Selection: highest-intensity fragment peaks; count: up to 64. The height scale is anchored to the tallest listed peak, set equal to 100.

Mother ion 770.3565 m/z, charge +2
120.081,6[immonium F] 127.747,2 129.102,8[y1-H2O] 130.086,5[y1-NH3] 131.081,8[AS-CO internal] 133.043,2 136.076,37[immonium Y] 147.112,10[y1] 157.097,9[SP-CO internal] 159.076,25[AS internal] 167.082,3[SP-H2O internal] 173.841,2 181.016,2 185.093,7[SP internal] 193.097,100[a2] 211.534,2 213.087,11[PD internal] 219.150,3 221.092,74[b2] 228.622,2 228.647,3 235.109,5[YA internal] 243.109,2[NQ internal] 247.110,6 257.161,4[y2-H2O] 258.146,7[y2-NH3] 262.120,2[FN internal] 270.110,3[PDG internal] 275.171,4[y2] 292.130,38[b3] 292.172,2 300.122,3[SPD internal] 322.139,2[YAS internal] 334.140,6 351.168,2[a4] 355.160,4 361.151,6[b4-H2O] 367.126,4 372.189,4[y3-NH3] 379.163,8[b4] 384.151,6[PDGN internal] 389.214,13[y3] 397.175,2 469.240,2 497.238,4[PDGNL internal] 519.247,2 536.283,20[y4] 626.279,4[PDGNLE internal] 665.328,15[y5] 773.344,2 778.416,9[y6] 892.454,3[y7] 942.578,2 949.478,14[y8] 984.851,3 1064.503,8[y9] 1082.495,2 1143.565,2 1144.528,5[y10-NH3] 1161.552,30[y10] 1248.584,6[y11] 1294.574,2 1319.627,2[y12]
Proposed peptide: GYASPDGNLEFNQK, almost certain, 99%
Modifications: none
Formula: C67H98N18O24
Calculated monoisotopic mass: 1538.7001 Da
Share of listed intensity explained: 90%
Observed mass: 1538.698 Da

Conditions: The proteins were cleaved with trypsin. Fragmentation by HCD; spectra measured on Q Exactive HF.